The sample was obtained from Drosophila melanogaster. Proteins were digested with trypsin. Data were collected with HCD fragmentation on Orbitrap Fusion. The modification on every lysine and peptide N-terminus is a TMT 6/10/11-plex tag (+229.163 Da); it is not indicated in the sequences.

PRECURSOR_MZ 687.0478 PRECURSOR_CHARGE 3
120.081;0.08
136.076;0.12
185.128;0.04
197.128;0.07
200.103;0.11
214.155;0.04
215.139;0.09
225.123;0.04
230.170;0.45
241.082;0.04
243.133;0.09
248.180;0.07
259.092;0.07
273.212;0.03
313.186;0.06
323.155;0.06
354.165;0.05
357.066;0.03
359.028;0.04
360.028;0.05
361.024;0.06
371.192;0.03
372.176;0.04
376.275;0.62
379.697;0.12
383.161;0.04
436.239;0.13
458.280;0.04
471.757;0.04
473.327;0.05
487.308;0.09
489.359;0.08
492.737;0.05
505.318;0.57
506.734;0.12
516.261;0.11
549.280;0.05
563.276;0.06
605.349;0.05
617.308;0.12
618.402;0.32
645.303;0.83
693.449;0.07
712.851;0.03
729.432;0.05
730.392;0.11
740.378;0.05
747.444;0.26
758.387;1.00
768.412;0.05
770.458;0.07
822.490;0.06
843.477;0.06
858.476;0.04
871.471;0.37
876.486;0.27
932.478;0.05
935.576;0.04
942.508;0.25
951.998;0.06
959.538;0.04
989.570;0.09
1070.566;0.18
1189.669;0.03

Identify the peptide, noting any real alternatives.
DGNELLAQLEELEK
Confidence: 99%

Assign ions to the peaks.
{"LA internal": 185.128, "AQ internal": 200.103, "EL-CO internal": 215.139, "EL-H2O internal": 225.123, "tag ion": 230.170, "EE-H2O internal": 241.082, "EL internal": 243.133, "EE internal": 259.092, "LAQ internal": 313.186, "LEE-H2O internal": 354.165, "QLE internal": 371.192, "LEE internal": 372.176, "y(1)": 376.275, "y(2)-H2O": 487.308, "y(2)": 505.318, "b(3)": 516.261, "a(4)": 617.308, "y(3)": 618.402, "b(4)": 645.303, "y(4)-H2O": 729.432, "a(5)": 730.392, "b(5)-H2O": 740.378, "y(4)": 747.444, "b(5)": 758.387, "a(6)": 843.477, "y(5)-H2O": 858.476, "b(6)": 871.471, "y(5)": 876.486, "b(7)": 942.508, "y(6)": 989.570, "b(8)": 1070.566}

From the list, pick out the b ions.
b3, b4, b5, b6, b7 and b8.

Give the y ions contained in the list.
y1, y2, y3, y4, y5 and y6.